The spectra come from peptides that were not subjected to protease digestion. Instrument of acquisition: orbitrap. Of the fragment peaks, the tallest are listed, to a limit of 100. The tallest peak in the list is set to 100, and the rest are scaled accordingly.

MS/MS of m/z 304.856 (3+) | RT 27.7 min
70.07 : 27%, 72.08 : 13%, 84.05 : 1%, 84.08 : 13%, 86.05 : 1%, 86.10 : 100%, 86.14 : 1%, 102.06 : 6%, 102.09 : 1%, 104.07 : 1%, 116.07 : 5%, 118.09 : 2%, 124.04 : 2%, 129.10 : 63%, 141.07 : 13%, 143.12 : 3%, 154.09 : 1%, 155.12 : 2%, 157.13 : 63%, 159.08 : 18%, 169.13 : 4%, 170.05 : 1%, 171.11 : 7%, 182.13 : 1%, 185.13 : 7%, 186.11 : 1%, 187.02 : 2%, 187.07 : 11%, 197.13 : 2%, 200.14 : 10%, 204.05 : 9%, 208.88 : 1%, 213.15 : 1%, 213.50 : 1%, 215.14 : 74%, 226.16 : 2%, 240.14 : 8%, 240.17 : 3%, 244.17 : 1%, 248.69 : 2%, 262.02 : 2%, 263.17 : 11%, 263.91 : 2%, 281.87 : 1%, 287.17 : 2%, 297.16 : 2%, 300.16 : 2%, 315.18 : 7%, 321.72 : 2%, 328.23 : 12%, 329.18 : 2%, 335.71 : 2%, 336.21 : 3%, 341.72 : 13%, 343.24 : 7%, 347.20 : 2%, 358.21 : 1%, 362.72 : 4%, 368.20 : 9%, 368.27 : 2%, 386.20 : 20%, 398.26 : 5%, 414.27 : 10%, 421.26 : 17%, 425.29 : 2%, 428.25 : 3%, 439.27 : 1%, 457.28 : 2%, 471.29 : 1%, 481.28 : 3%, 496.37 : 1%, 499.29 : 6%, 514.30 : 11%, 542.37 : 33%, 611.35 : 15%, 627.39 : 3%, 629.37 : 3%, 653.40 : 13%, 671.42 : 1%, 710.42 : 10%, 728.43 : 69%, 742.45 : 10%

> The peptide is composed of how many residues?
Residue count: 9.

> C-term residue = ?
It is valine (V).

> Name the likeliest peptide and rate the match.
ALGEKAKPV
Confidence in the match: 0.99

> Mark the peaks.
70.07 = imm(P); 72.08 = imm(V); 84.05 = imm(E-H2O); 84.08 = imm(K-NH3); 86.10 = imm(L/I); 102.06 = imm(E); 118.09 = y1; 143.12 = internal-LG-CO; 157.13 = a2; 159.08 = internal-GE-CO; 171.11 = internal-LG; 185.13 = b2; 187.07 = internal-GE; 197.13 = y2-H2O; 200.14 = internal-KA; 215.14 = y2; 226.16 = internal-KP; 263.17 = y5-NH3++; 300.16 = internal-LGE; 328.23 = internal-KAK; 329.18 = internal-EKA; 336.21 = y6++; 343.24 = y3; 386.20 = internal-GEKA; 414.27 = y4; 421.26 = y8++; 425.29 = internal-KAKP; 428.25 = internal-LGEK; 457.28 = internal-EKAK; 471.29 = a5; 481.28 = b5-H2O; 499.29 = b5; 542.37 = y5; 653.40 = y6-H2O; 710.42 = y7-H2O; 728.43 = y7

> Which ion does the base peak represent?
m/z 86.10 = imm(L/I); the immonium ion of leucine or isoleucine.

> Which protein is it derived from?
Apolipoprotein A-I (APOA1, P15497, Bos taurus), residues 224 to 232.

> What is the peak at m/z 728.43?
Peak at m/z 728.43, assigned y7: the last 7 residues (GEKAKPV), charge 1+.

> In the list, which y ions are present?
y1, y2, y3, y4, y5, y6, y7 and y8.